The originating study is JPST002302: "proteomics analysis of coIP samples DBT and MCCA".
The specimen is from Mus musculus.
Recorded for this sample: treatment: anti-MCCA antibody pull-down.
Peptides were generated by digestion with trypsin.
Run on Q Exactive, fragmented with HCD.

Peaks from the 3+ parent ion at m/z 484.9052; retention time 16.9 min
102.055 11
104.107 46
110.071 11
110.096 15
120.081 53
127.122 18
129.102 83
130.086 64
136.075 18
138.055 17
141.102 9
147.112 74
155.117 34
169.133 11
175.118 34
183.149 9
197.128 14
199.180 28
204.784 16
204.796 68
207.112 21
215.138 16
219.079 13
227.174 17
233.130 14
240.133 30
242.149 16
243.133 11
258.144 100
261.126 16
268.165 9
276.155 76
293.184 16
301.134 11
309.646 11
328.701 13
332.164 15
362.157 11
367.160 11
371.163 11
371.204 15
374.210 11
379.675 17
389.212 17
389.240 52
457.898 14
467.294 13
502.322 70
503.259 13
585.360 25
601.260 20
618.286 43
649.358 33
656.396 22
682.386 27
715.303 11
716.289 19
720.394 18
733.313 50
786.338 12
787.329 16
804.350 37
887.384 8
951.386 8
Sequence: (+26)-KSFNDDAM(ox)LIEK
Probability: 0.90
Alternative assignments: none found
PTMs: an acetaldehyde adduct on the N-terminus and oxidation on M8; Intensity explained: 72%; Bond coverage: 10 of 11; Protein match: Methylcrotonoyl-CoA carboxylase subunit alpha, mitochondrial (Mccc1, Q99MR8); Precursor neutral mass: 1451.694 Da; Stretches of unproven order: F3-N4
Assigned peaks: y1 at 147.112 | y2 at 276.155 | y3 at 389.240 | y4 at 502.322 | y5 at 649.358 | y6 at 720.394 | b1 at 155.117 | b2 at 242.149 | b4 at 503.259 | b5 at 618.286 | b5^2 at 309.646 | b6 at 733.313 | b6^2 at 367.160 | b7 at 804.350 | b8 at 951.386 | y1-18 at 129.102 | y1-17 at 130.086 | y2-18 at 258.144 | y5-64 at 585.360 | y6-64 at 656.396 | b3-18 at 371.204 | b5-17 at 601.260 | b5-17^2 at 301.134 | b6-18 at 715.303 | b6-17 at 716.289 | b7-18 at 786.338 | b7-17 at 787.329 | b8-64 at 887.384 | a1 at 127.122 | int LI-28 at 199.180 | int IE-28 at 215.138 | int AM(ox) at 219.079 | int LI at 227.174 | int M(ox)L-28 at 233.130 | int IE at 243.133 | int M(ox)L at 261.126 | int AM(ox)L at 332.164 | int M(ox)LI at 374.210 | imm E at 102.055 | imm F at 120.081